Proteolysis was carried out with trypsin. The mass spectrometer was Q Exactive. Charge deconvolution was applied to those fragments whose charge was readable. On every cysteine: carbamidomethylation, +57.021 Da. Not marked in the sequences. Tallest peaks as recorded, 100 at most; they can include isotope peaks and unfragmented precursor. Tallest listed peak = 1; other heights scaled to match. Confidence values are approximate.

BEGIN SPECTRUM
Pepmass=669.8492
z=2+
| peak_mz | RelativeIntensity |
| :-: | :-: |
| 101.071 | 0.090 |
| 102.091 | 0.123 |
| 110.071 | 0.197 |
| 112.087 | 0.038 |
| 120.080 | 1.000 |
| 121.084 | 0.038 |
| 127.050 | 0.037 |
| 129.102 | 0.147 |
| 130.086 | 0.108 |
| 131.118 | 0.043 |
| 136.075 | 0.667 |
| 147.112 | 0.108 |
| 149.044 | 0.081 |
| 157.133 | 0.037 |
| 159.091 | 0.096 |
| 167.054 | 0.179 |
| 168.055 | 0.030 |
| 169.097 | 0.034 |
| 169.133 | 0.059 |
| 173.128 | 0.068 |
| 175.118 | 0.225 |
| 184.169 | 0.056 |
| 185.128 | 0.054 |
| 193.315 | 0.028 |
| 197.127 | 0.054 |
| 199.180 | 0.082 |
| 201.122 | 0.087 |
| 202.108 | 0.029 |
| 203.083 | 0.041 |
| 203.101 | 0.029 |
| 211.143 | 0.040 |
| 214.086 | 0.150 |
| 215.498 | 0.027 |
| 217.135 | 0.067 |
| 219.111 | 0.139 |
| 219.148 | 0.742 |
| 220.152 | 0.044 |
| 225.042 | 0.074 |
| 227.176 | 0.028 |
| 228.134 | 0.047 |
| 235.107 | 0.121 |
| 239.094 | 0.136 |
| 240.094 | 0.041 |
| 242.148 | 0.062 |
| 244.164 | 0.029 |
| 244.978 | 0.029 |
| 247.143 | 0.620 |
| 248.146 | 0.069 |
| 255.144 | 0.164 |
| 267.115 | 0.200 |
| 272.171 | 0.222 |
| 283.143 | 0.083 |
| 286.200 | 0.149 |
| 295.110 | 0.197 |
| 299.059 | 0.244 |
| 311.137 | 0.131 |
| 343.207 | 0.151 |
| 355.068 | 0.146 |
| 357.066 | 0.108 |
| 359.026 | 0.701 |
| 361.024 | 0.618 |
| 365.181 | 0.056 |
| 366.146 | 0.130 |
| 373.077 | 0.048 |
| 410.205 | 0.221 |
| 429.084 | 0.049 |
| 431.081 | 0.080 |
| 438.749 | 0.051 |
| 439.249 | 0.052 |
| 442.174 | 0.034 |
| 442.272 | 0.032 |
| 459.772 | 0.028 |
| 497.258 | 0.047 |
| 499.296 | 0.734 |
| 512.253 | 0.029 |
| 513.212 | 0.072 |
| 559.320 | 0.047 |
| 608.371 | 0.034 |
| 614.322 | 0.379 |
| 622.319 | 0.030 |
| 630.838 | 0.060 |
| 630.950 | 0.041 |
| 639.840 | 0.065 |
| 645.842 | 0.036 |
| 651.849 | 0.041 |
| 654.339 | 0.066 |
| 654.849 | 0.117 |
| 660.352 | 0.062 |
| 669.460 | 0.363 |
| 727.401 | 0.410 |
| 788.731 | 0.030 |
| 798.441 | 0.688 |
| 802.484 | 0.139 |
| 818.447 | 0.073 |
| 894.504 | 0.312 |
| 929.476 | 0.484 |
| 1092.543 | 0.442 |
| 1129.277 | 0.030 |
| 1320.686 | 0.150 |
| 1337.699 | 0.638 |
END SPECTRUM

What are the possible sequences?
VFYMAIDGVAPR
Conf.: 99%
Could also be: -

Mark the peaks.
175.118  y1
272.171  y2
343.207  y3
442.272  y4
499.296  y5
614.322  y6
727.401  y7
798.441  y8
929.476  y9
1092.543  y10
247.143  b2
410.205  b3
255.144  y2-17
219.148  a2
157.133  int. AI-28
169.097  int. AP
185.128  int. AI
203.083  int. MA
228.134  int. GVA
267.115  int. YM-28
283.143  int. FY-28
295.110  int. YM
311.137  int. FY
366.146  int. YMA
442.174  int. FYM
513.212  int. FYMA
112.087  imm(R-17)
120.080  imm(F)
136.075  imm(Y)
121.084  imm(F) iso1
220.152  a2 iso1
248.146  b2 iso1

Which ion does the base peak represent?
m/z 120.080 represents imm(F), namely the immonium ion of phenylalanine.